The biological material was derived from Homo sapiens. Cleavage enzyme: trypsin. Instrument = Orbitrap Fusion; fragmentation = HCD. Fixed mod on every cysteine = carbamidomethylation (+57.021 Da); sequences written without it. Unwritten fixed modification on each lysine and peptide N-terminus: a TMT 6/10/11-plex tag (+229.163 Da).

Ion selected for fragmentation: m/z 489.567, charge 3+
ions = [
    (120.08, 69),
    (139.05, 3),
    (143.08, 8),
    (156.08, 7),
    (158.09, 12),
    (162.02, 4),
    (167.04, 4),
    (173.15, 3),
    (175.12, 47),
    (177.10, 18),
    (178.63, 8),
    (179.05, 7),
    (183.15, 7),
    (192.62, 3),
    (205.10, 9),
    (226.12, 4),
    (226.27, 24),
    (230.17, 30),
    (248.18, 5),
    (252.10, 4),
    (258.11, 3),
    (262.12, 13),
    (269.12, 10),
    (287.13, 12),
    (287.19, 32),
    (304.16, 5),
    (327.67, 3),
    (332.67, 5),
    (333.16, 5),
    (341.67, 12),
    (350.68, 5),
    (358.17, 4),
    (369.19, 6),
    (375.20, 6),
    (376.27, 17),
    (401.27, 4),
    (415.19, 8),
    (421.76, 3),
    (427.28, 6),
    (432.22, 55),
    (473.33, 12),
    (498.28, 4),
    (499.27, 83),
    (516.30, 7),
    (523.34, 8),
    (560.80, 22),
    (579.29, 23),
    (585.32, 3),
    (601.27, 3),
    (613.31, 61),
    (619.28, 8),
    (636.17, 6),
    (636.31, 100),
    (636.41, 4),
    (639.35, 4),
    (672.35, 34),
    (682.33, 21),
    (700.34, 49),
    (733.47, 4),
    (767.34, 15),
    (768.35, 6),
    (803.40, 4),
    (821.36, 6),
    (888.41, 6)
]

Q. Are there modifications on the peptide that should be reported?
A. No.

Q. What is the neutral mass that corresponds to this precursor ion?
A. Mass (neutral) 1465.679 Da, computed as (m/z − 1.00728) × 3.

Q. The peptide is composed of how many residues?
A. Its length is 12 residues.

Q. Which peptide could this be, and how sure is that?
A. GPDNSMGFGAER (near certain)

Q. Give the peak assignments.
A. 175.12: y1, 304.16: y2, 375.20: y3, 432.22: y4, 579.29: y5, 636.31: y6, 767.34: y7, 287.19: b1, 499.27: b3, 613.31: b4, 700.34: b5, 888.41: b7, 158.09: y1-NH3, 287.13: y2-NH3, 358.17: y3-NH3, 415.19: y4-NH3, 619.28: y6-NH3, 682.33: b5-H2O, 585.32: a4, 672.35: a5, 177.10: internal GF-CO, 205.10: internal GF, 258.11: internal GAE, 262.12: internal GFG, 120.08: Imm-F, 230.17: intact tag